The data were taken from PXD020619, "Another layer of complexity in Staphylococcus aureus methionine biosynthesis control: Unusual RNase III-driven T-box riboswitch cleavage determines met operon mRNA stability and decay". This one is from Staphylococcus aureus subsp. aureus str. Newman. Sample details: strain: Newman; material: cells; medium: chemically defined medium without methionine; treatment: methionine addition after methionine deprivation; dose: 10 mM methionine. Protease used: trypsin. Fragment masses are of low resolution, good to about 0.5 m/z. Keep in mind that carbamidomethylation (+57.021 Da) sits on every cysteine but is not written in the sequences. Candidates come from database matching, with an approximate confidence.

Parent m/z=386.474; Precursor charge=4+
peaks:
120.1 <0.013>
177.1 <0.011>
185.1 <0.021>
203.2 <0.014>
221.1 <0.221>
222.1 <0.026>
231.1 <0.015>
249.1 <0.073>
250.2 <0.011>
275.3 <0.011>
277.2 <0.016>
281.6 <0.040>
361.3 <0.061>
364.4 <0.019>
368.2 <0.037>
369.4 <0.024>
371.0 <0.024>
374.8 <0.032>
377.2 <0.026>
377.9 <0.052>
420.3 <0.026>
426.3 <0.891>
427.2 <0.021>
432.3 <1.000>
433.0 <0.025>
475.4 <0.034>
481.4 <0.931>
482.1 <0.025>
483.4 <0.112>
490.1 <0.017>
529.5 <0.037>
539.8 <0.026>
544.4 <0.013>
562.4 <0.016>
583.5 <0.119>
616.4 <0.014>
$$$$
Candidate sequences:
1) TFESIGK[Label:13C(6)15N(2)]PLPNR[Label:13C(6)15N(4)]R[Label:13C(6)15N(4)] [confident]
Chemical formula: C49[13C]18H111N11[15N]10O19
Theoretical neutral mass: 1541.8672 Da
Explained intensity: 62%
Cleavages seen: 6 of 12
Measured neutral mass: 1541.867 Da
Peak assignments: 432.3 = y11+++ | 481.4 = y12+++ | 221.1 = a2+ | 583.5 = y10++ | 483.4 = y8++ | 249.1 = b2+ | 281.6 = y4++ | 185.1 = y1+